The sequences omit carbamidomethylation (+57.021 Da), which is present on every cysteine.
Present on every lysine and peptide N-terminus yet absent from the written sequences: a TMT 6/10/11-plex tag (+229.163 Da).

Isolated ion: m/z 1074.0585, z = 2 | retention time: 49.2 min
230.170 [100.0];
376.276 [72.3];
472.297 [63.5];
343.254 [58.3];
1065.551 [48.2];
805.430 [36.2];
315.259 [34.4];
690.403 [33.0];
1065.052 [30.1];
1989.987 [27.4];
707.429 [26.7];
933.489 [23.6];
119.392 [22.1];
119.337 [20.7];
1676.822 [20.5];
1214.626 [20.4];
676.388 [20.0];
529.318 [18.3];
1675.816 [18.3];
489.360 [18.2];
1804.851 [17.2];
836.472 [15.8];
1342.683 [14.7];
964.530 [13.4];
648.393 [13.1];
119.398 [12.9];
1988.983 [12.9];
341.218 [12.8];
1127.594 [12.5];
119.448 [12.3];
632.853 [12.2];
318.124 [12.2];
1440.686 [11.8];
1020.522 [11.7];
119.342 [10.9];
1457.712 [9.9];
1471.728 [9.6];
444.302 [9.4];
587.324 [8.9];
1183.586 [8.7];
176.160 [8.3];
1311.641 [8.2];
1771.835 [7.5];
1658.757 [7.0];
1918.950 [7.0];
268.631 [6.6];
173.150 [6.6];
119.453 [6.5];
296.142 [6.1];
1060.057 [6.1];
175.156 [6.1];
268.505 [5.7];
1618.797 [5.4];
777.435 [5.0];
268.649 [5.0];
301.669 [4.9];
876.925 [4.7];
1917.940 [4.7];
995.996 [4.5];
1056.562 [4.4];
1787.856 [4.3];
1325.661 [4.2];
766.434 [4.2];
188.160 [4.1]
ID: IEGFEQSYQEW[Dioxidation]LK
Assignment confidence: highly likely, 90%
Mods: dioxidation on W11 | Chemical formula: C93[13C]8H149N19[15N]2O30 | Monoisotopic mass: 2146.0988 Da | Intensity explained: 75% | Cleavages seen: 12 of 12 | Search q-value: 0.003 | Protein: DNA-directed RNA polymerase subunit alpha (rpoA, A0A6P1ZEJ3) | Residues: 328-340 | Organism: Oceanidesulfovibrio marinus | Order not shown by the fragments: none
Peak assignments: 230.170 = whole tag, 315.259 = a1, 343.254 = b1, 376.276 = y1, 444.302 = a2, 472.297 = b2, 489.360 = y2, 529.318 = b3, 648.393 = a4, 676.388 = b4, 690.403 = y3-NH3, 707.429 = y3, 777.435 = a5, 805.430 = b5, 836.472 = y4, 933.489 = b6, 964.530 = y5, 1020.522 = b7, 1065.052 = prec-H2O²⁺, 1065.551 = prec-NH3²⁺, 1127.594 = y6, 1183.586 = b8, 1214.626 = y7, 1311.641 = b9, 1325.661 = y8-NH3, 1342.683 = y8, 1440.686 = b10, 1471.728 = y9, 1618.797 = y10, 1658.757 = b11, 1675.816 = y11, 1676.822 = y11+i, 1771.835 = b12, 1804.851 = y12

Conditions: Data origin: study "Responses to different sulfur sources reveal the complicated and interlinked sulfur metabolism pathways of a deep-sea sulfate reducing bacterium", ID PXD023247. The sample analysed here came from Oceanidesulfovibrio marinus. Experimental condition: run type: fraction series; strain: CS1; material: cells. The protein sample was treated with trypsin for digestion. The measurements used Q Exactive Plus as the mass spectrometer and HCD for fragmentation.